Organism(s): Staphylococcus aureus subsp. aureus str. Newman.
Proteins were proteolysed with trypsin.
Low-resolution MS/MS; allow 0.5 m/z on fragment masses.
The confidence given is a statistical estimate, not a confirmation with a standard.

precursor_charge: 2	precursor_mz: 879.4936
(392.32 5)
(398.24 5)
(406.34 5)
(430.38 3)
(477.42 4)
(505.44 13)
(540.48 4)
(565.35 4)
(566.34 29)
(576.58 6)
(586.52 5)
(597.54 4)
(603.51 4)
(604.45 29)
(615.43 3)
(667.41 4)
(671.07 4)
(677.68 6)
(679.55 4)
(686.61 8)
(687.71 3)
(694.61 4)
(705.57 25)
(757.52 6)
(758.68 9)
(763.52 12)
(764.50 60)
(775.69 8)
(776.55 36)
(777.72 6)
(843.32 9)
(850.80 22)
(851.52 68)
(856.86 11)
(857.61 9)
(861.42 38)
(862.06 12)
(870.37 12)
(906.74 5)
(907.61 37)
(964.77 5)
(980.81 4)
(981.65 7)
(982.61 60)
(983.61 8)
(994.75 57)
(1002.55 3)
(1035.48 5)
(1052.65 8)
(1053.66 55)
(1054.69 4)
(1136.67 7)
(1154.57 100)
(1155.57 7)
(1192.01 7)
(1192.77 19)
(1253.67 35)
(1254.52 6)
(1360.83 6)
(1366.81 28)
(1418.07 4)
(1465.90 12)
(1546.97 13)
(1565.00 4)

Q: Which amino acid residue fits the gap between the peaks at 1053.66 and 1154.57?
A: The spacing of 100.91 matches threonine (T), whose residue mass is 101.05.

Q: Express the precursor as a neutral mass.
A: 1756.973 Da, where the mass equals 2 times (m/z − 1.00728).

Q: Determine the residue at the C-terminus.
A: The residue is lysine (K).

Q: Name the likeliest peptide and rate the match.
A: GK[+8.0142]VVLVTAMSPTPAGEGK[+8.0142]
Confidence: confident

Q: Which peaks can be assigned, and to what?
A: 392.32 b4; 398.24 y4; 477.42 a5; 505.44 b5; 566.34 y6; 576.58 a6; 586.52 b6-H2O; 604.45 b6; 667.41 y7; 677.68 a7; 705.57 b7; 758.68 b8-H2O; 764.50 y8; 776.55 b8; 777.72 b8 13C; 851.52 y9; 870.37 precursor-H2O++; 907.61 b9; 982.61 y10; 983.61 y10 13C; 994.75 b10; 1053.66 y11; 1054.69 y11 13C; 1136.67 y12-H2O; 1154.57 y12; 1155.57 y12 13C; 1192.77 b12; 1253.67 y13; 1254.52 y13 13C; 1360.83 b14; 1366.81 y14; 1465.90 y15; 1546.97 b16; 1565.00 y16

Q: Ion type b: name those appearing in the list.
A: b4, b5, b6, b7, b8, b9, b10, b12, b14 and b16.